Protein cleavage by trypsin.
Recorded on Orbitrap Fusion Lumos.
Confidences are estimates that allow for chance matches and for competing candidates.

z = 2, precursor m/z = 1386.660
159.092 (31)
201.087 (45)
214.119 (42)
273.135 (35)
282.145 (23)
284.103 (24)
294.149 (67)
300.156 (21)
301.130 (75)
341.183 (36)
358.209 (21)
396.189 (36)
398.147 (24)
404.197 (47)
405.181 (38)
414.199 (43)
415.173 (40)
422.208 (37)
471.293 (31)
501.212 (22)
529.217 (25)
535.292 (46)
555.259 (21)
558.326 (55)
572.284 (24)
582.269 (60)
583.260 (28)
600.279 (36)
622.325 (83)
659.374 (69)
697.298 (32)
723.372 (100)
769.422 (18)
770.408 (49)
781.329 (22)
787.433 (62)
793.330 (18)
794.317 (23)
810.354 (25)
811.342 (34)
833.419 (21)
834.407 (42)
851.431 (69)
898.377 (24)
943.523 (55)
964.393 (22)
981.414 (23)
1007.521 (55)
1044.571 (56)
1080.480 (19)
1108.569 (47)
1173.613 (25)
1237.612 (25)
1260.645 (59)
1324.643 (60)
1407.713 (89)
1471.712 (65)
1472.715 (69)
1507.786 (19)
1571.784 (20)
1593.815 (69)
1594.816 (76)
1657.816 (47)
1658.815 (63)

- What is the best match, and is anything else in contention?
  1) EAVNWNNSTVSVFSETGVQTSLQM[Oxidation]K, probability 0.99

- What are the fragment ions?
  imm. W 159.092, b2 201.087, internal-VN 214.119, internal-NW-CO 273.135, b3-H2O 282.145, y2 294.149, b3 300.156, internal-NW 301.130, y3-CH4SO 358.209, b4-H2O 396.189, y3-H2O 404.197, y3-NH3 405.181, b4 414.199, internal-NWN 415.173, y3 422.208, y4-CH4SO 471.293, internal-NWNN 529.217, y4 535.292, y5-CH4SO 558.326, a5 572.284, b5-H2O 582.269, b5 600.279, y5 622.325, y6-CH4SO 659.374, b6-NH3 697.298, y6 723.372, y7-CH4SO 787.433, b7-H2O 810.354, b7-NH3 811.342, y7-H2O 833.419, y7-NH3 834.407, y7 851.431, b8-NH3 898.377, y9-CH4SO 943.523, y9 1007.521, y10-CH4SO 1044.571, y10 1108.569, y11-CH4SO 1173.613, y11 1237.612, y12-CH4SO 1260.645, y12 1324.643, y13-CH4SO 1407.713, y13 1471.712, y13 13C 1472.715, y15-CH4SO 1593.815, y15-CH4SO 13C 1594.816, y15 1657.816, y15 13C 1658.815

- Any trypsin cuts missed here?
  Zero missed sites.

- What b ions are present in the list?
  b2, b3, b4 and b5.